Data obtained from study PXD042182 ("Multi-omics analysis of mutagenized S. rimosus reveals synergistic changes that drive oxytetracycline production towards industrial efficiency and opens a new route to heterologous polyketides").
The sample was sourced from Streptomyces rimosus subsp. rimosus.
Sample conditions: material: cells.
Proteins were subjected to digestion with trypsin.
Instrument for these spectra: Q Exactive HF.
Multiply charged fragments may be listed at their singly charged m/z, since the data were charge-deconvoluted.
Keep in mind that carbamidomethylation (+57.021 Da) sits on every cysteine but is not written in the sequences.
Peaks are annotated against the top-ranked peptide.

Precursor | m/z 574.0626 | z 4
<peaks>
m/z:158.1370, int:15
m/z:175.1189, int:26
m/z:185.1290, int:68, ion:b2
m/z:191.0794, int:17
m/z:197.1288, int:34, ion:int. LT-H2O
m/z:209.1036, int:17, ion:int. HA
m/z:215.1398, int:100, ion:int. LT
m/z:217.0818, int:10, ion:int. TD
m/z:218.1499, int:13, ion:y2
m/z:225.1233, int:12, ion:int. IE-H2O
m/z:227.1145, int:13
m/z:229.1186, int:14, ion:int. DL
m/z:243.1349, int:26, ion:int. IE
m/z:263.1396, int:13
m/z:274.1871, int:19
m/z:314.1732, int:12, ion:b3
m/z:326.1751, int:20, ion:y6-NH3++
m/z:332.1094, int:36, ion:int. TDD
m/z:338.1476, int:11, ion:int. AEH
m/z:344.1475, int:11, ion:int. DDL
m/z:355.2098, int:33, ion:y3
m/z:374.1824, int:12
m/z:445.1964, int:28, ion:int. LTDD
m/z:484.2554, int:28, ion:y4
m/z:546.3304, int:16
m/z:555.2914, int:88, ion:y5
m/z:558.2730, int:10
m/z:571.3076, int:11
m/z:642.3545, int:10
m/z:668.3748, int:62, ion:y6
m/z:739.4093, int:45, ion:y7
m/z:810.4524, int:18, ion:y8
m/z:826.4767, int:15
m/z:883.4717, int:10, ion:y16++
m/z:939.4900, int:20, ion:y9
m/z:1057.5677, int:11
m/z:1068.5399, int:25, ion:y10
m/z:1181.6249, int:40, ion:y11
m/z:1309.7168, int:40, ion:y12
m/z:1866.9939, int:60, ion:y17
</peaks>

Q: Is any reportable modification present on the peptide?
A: None.

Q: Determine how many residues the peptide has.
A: It has 21 residues.

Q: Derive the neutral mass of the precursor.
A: Applying (m/z − 1.00728) × 4 yields 2292.221 Da.

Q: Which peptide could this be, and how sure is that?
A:
#1 AIELTDDLIKLEEAALAEHAK: very strong

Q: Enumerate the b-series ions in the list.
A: b2 and b3.